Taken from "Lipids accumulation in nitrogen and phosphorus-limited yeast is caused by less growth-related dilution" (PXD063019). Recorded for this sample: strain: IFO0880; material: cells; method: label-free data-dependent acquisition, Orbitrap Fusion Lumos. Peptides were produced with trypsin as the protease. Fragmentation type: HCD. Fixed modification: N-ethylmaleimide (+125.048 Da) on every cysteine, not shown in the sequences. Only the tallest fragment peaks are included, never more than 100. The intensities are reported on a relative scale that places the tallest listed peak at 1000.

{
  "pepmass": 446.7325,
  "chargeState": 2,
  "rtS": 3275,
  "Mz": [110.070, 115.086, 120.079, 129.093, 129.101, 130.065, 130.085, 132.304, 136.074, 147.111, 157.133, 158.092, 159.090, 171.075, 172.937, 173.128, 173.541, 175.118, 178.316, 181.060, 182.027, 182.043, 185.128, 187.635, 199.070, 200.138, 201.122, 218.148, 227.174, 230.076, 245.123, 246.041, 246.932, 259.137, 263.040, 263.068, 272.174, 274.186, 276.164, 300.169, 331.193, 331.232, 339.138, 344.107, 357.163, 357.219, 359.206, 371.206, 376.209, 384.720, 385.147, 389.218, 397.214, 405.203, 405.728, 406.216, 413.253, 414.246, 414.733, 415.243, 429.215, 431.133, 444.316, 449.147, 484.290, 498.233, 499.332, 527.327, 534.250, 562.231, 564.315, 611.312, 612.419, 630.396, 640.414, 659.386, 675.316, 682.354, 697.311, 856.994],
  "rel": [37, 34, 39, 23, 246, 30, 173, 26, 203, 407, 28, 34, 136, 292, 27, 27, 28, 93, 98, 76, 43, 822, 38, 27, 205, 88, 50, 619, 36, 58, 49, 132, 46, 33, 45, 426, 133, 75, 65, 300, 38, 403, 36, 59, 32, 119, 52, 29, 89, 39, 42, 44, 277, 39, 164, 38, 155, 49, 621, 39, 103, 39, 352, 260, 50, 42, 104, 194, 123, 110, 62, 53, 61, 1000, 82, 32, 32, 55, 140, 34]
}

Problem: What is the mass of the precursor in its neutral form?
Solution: It comes to 891.450 Da, via (m/z − 1.00728) × 2.

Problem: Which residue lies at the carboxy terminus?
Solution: Lysine [K].

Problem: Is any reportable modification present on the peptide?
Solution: Yes, oxidation on M2.

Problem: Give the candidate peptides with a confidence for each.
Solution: DM[Oxidation]WLIAK (99%)

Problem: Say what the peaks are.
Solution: 129.101 (y_1-H2O), 130.085 (y_1-NH3), 147.111 (y_1), 159.090 (immonium W), 199.070 (b_2-CH4SO), 200.138 (y_2-H2O), 201.122 (y_2-NH3), 218.148 (y_2), 263.068 (b_2), 331.232 (y_3), 357.219 (y_6-CH4SO²⁺), 385.147 (b_3-CH4SO), 389.218 (y_6²⁺), 413.253 (internal WLI), 414.733 (precursor-CH4SO²⁺), 431.133 (b_3-H2O), 444.316 (y_4), 449.147 (b_3), 484.290 (internal WLIA), 498.233 (b_4-CH4SO), 562.231 (b_4), 611.312 (b_5-CH4SO), 630.396 (y_5), 675.316 (b_5), 682.354 (b_6-CH4SO)

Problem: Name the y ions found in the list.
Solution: y1, y2, y3, y4, y5 and y6.

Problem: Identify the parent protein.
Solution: OHCU decarboxylase protein (Rt10032_c01g0451, A0A511KAE1, Rhodotorula toruloides), residues 198 to 204; it is shared, with other genes numbering 2.